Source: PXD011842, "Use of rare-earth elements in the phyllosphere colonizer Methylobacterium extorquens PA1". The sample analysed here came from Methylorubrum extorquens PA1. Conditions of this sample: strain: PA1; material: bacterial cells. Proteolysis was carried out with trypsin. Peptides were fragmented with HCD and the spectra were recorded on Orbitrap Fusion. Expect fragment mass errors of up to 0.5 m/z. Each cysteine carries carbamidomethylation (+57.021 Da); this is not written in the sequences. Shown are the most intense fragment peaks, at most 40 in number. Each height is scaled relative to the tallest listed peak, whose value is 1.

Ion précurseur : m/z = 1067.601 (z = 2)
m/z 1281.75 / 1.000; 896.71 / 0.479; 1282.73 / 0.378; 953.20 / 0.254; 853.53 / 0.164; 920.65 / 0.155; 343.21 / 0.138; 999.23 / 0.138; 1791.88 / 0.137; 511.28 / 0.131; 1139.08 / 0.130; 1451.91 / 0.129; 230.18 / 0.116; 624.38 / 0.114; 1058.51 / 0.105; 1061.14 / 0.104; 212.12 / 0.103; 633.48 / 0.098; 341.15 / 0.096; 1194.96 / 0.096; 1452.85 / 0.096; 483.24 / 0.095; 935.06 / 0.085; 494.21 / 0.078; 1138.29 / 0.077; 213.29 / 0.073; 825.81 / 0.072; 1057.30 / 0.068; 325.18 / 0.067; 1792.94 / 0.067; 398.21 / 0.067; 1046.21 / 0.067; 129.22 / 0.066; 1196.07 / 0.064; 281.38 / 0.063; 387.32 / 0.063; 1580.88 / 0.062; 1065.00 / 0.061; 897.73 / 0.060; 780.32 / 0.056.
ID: TKLPNEGLPYTSTVVFLVR
Match probability: 99%
Modified residues: none | Theoretical neutral mass: 2133.1834 Da | Matched intensity: 68% | Bond coverage: 9 of 18 | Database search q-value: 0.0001 | Measured neutral mass: 2133.187 Da | Order not fixed by the main ion series: T1-K2, P4-N5, G7-L8, P9-Y10, S12-V14, V15-F16, L17-R19
Interpreted peaks: 212.12 -> b2-H2O, 230.18 -> b2, 325.18 -> b3-H2O, 343.21 -> b3, 387.32 -> y3, 511.28 -> y9 2+, 633.48 -> y5, 853.53 -> b8, 896.71 -> y16 2+, 920.65 -> y8, 953.20 -> y17 2+, 1058.51 -> p-H2O 2+, 1281.75 -> y11, 1282.73 -> y11 iso1, 1451.91 -> y13, 1452.85 -> y13 iso1, 1580.88 -> y14, 1791.88 -> y16, 1792.94 -> y16 iso1